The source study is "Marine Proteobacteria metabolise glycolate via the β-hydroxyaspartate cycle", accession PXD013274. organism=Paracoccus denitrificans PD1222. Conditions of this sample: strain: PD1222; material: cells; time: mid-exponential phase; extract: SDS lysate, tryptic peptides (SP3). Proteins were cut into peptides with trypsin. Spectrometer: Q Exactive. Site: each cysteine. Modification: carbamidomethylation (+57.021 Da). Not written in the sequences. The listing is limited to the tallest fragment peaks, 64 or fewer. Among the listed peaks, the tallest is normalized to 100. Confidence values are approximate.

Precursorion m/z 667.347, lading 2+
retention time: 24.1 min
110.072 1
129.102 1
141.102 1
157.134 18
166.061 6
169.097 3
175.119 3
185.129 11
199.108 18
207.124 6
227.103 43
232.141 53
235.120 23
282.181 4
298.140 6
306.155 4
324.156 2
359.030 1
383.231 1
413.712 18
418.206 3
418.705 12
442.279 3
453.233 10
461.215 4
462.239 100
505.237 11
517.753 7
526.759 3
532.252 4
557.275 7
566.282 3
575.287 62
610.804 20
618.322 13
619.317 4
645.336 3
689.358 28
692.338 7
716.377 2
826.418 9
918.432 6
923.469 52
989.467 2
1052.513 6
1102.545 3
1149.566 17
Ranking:
1) IAPEPHALSADGR	99%
Modifications: none; Chemical formula: C57H92N18O19; Monoisotopic mass: 1332.6786 Da; Share of listed intensity explained: 92%; Bonds covered: 11 of 12; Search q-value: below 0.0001; From protein: NADH-quinone oxidoreductase chain 2 (nqo2, P29914); Residues: 117-129; Species: Paracoccus denitrificans; Measured neutral mass: 1332.679 Da; Order taken from the database: A10-D11
Peaks accounted for:
- 110.072: imm H
- 141.102: int(AP-CO)
- 157.134: a2
- 169.097: int(AP)
- 175.119: y1
- 185.129: b2
- 199.108: int(PE-CO)
- 207.124: int(PH-CO)
- 227.103: int(PE)
- 232.141: y2
- 235.120: int(PH)
- 282.181: b3
- 298.140: int(APE)
- 306.155: int(PHA)
- 324.156: int(PEP)
- 413.712: y8 2+
- 418.206: y4
- 453.233: y9-H2O 2+
- 461.215: int(PEPH)
- 462.239: y9 2+
- 505.237: y5
- 517.753: y10-H2O 2+
- 526.759: y10 2+
- 532.252: int(PEPHA)
- 566.282: y11-H2O 2+
- 575.287: y11 2+
- 610.804: y12 2+
- 618.322: y6
- 645.336: b6
- 689.358: y7
- 716.377: b7
- 826.418: y8
- 923.469: y9
- 1052.513: y10
- 1102.545: b11
- 1149.566: y11